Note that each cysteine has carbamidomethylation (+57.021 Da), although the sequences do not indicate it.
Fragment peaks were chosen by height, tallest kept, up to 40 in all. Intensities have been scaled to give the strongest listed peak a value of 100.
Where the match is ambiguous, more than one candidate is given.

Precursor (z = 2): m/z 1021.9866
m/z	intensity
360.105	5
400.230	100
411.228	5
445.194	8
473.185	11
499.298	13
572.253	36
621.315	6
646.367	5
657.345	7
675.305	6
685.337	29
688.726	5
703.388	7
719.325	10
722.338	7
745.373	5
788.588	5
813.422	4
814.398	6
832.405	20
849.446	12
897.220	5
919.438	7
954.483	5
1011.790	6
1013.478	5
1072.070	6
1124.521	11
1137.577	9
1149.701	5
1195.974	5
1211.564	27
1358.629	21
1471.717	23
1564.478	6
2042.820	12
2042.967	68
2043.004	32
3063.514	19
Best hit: EDDIVLFSCNFGFVPAGR (confidence 0.98)
Calculated monoisotopic mass: 2041.9568 Da
Cleavages seen: 10 of 17
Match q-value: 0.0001
Residues the ladder does not order: E1-D3, C9-F11, P15-R18
Matched peaks:
360.105	5	b(3)
400.230	100	y(4)
411.228	5	unknown
445.194	8	a(4)
473.185	11	b(4)
499.298	13	y(5)
572.253	36	b(5)
621.315	6	unknown
646.367	5	y(6)
657.345	7	a(6)
675.305	6	unknown
685.337	29	b(6)
688.726	5	unknown
703.388	7	y(7)
719.325	10	unknown
722.338	7	unknown
745.373	5	unknown
788.588	5	unknown
813.422	4	unknown
814.398	6	b(7)-H2O
832.405	20	b(7)
849.446	12	unknown
897.220	5	unknown
919.438	7	b(8)
954.483	5	unknown
1011.790	6	unknown
1013.478	5	precursor-NH3²⁺
1072.070	6	unknown
1124.521	11	y(10)
1137.577	9	unknown
1149.701	5	unknown
1195.974	5	unknown
1211.564	27	y(11)
1358.629	21	y(12)
1471.717	23	y(13)
1564.478	6	unknown
2042.820	12	unknown
2042.967	68	precursor
2043.004	32	unknown
3063.514	19	unknown

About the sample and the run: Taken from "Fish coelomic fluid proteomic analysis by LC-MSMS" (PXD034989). Digested with trypsin. The peptides were measured on timsTOF Pro.